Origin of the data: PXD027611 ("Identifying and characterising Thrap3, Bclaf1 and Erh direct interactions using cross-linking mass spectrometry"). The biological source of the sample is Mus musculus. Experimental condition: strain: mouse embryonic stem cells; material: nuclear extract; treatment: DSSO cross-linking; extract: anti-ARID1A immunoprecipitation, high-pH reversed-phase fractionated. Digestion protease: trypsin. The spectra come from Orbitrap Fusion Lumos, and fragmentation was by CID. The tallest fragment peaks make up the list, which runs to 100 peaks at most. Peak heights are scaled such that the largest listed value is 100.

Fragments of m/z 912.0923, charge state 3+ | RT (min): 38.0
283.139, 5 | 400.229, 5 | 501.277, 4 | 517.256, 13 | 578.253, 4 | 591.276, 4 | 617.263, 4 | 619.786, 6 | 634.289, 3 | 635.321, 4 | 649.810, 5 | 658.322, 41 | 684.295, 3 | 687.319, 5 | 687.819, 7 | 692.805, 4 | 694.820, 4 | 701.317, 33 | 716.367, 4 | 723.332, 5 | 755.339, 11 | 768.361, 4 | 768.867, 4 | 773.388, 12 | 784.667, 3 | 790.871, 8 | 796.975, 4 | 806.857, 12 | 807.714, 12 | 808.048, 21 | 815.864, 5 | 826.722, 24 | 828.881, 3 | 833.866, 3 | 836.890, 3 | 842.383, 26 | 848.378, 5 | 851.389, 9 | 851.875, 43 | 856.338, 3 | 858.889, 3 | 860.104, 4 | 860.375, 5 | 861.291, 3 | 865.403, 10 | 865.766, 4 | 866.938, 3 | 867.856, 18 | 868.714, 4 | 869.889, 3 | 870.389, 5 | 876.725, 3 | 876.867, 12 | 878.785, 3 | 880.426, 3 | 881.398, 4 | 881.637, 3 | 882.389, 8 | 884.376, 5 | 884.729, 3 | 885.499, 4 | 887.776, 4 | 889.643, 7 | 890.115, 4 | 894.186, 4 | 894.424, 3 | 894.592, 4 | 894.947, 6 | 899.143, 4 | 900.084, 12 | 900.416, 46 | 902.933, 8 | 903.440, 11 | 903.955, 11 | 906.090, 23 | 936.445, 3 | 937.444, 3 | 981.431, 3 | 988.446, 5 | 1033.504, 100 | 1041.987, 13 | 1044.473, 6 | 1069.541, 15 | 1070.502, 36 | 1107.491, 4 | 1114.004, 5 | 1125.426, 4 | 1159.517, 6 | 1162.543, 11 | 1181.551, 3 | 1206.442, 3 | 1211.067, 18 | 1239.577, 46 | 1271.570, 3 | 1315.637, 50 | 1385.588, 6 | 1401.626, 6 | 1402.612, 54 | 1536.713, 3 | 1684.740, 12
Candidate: QQGPPSGPQQGHGYPGQPYGSQTPQR
Match confidence: 0.99
Other contenders: none close
Mods: none
Matched intensity: 61%
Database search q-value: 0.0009
From protein: AT-rich interactive domain-containing protein 1A (Arid1a, A2BH40)
Position in protein: 406-431
Observed mass: 2733.255 Da
Order not shown by the fragments: P5-S6, P8-Q10, G13-Y14, P15-Q17, S21-Q22, P24-R26
Annotation: y3+ = 400.229, y4+ = 501.277, y6+ = 716.367, y7+ = 773.388, y8+ = 936.445, y9+ = 1033.504, y9++ = 517.256, y12+ = 1315.637, y12++ = 658.322, y14++ = 768.361, y15++ = 836.890, y16++ = 865.403, y19++ = 1041.987, y20++ = 1070.502, y22++ = 1162.543, y23++ = 1211.067, y23+++ = 807.714, y24++ = 1239.577, y24+++ = 826.722, b17++ = 851.389, y12-NH3++ = 649.810, b6-NH3+ = 578.253, b7-H2O+ = 634.289, b10-NH3+ = 988.446, b12-H2O+ = 1181.551, b12-H2O++ = 591.276, b13-H2O++ = 619.786, b14-H2O+ = 1401.626, b14-NH3+ = 1402.612, b14-H2O++ = 701.317, b17-NH3+ = 1684.740, b17-H2O++ = 842.383, b23-NH3++ = 1159.517, b25-H2O++ = 1271.570, prec-H2O+++ = 906.090, int. QGP = 283.139, y14++ isotope = 768.867, y23+++ isotope = 808.048, y8+ isotope = 937.444